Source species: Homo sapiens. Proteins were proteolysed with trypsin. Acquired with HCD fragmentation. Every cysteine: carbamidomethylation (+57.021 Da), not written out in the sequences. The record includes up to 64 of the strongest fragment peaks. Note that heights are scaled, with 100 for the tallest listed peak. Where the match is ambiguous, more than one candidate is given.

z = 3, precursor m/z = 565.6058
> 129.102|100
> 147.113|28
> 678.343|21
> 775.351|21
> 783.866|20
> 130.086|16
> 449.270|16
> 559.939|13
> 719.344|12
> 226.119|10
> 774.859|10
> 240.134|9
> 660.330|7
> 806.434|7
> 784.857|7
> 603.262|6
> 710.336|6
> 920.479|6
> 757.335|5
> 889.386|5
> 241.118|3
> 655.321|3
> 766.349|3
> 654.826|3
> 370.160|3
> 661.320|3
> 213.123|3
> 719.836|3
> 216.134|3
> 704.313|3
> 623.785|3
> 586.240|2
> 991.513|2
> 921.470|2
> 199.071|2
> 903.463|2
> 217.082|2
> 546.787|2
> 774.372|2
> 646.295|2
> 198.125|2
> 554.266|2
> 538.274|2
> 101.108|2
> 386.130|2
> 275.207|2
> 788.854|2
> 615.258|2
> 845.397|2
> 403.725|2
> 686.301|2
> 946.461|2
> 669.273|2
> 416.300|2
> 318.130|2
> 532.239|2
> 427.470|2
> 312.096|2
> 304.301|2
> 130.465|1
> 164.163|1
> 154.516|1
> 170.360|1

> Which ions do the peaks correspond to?
- y1+, 147.113
- y2+, 275.207
- y4+, 449.270
- y6+, 678.343
- y7+, 806.434
- y7++, 403.725
- y8+, 920.479
- y9+, 991.513
- y10++, 546.787
- y12++, 654.826
- y13++, 719.344
- y14++, 783.866
- b5+, 603.262
- b6+, 704.313
- b7+, 775.351
- b8+, 889.386
- b11++, 623.785
- b14++, 774.859
- y1-H2O+, 129.102
- y1-NH3+, 130.086
- y4-H2O++, 216.134
- y6-H2O+, 660.330
- y6-NH3+, 661.320
- y8-NH3+, 903.463
- y10-NH3++, 538.274
- y13-H2O++, 710.336
- b2-H2O+, 240.134
- b2-NH3+, 241.118
- b3-NH3+, 370.160
- b5-NH3+, 586.240
- b6-H2O+, 686.301
- b7-H2O+, 757.335
- b11-NH3++, 615.258
- b14-NH3++, 766.349
- a1+, 101.108
- prec-NH3+++, 559.939
- internal ES-H2O, 199.071
- internal ES, 217.082
- internal SET, 318.130
- y12++ M+1, 655.321

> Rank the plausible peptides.
KEESETANKNDSSKK, probability 0.90

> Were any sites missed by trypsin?
3: after K1, K9 and K14.